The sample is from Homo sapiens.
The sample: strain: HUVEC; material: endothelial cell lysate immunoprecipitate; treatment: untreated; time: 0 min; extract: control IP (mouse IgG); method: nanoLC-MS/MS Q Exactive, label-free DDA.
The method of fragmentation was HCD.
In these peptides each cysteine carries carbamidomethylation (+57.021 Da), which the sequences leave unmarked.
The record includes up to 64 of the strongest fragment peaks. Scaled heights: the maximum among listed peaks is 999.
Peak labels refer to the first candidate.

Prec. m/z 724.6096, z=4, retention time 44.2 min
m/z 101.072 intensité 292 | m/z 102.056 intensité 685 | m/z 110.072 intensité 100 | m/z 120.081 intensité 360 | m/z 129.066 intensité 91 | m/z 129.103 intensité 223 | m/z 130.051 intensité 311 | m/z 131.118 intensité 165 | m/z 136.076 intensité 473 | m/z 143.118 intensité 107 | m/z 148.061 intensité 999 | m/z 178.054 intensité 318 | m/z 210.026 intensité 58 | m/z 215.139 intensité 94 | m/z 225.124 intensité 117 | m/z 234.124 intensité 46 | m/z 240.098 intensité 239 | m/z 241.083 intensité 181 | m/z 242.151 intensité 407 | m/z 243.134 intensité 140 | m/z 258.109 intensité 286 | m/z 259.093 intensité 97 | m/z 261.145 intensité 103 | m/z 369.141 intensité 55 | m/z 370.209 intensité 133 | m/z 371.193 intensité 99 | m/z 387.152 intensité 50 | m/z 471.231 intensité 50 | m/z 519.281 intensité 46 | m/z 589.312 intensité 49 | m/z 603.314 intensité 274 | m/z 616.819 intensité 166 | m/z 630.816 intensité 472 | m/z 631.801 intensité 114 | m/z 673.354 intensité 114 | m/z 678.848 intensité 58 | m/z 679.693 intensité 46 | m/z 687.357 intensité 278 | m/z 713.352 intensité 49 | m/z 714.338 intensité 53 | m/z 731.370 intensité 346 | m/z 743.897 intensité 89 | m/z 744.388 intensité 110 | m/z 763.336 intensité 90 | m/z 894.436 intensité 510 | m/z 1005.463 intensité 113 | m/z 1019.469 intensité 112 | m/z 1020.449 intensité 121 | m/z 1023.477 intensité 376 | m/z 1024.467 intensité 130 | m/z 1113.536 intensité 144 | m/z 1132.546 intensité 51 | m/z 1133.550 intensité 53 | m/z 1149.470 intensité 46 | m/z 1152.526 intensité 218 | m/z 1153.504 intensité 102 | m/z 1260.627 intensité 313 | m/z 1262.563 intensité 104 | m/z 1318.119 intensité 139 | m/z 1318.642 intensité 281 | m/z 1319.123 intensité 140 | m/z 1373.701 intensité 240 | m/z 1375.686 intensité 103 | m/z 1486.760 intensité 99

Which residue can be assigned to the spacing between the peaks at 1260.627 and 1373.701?
Observed 113.074, residue mass 113.084, matched to leucine or isoleucine (L/I).

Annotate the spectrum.
101.072: immonium Q, 102.056: immonium E, 110.072: immonium H, 120.081: immonium F, 130.051: y1-H2O, 136.076: immonium Y, 148.061: y1, 225.124: b2-NH3, 240.098: int(EQ-H2O), 241.083: int(EE-H2O), 242.151: b2, 243.134: y2-H2O, 258.109: int(EQ), 259.093: int(EE), 261.145: y2, 369.141: int(EQE-H2O), 370.209: b3, 371.193: int(LEQ), 387.152: int(EQE), 471.231: int(QREG), 603.314: y5, 630.816: b10++, 678.848: b11-NH3++, 687.357: b11++, 713.352: y6-H2O, 714.338: y6-NH3, 731.370: y6, 743.897: b12++, 894.436: y7, 1005.463: y8-H2O, 1023.477: y8, 1113.536: b9, 1152.526: y9, 1260.627: b10, 1262.563: y10-H2O, 1318.119: b21++, 1318.642: y21-H2O++, 1319.123: y21-NH3++, 1373.701: b11

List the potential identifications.
LQQLFNHTMFILEQEEYQREGIE
Assignment confidence: 0.99
Alternative assignments: none

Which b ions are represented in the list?
b2, b3, b9, b10, b11, b12 and b21.

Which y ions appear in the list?
y1, y2, y5, y6, y7, y8 and y9.

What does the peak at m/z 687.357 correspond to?
m/z: 687.357 | Ion: b11++ | Description: the first 11 residues (LQQLFNHTMFI), charge 2+

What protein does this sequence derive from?
Myosin-10 (MYH10, P35580), residues 483 to 505; it is shared, with other genes numbering 2.